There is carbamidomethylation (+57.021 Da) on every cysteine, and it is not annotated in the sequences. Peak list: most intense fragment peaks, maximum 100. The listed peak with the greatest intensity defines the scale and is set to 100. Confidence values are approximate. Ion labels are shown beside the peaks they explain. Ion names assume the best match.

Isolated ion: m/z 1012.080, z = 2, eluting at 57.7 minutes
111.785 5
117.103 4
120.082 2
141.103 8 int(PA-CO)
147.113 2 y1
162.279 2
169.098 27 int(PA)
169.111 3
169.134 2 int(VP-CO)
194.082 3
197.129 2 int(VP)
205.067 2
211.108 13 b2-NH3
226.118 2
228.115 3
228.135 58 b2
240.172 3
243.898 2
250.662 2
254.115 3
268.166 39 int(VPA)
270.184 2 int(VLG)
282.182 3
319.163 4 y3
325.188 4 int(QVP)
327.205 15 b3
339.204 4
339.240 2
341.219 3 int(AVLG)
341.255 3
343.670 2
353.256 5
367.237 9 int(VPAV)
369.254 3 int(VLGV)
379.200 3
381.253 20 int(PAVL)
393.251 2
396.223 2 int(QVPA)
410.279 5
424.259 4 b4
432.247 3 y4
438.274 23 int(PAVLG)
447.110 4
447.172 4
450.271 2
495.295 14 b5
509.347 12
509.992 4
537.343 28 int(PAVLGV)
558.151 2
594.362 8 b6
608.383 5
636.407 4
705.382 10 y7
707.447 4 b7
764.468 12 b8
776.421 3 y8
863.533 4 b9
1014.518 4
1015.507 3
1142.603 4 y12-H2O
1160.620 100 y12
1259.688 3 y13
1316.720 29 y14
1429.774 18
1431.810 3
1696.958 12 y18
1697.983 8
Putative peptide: VQVPAVLGVPSSLASSVLGDK
Conf.: near certain
Mods: none
Protein: B-cell differentiation antigen CD72 (CD72, P21854)
Position in protein: 42-62
Protein's organism: Homo sapiens
Neutral mass: 2022.145 Da
Order not fixed by the main ion series: V1-Q2, P10-L13, S15-V17, G19-D20

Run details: The analysed material came from Homo sapiens. MS2 fragmentation method: HCD.